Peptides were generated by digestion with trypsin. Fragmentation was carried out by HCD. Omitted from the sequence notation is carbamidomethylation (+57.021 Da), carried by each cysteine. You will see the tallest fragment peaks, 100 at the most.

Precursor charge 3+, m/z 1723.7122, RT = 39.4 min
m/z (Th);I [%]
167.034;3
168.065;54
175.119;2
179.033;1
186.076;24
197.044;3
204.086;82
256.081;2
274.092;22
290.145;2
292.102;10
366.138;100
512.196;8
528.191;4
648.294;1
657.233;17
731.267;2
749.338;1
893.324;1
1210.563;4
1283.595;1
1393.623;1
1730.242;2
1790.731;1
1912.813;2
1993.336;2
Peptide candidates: no reliable match
Neutral mass: 5168.115 Da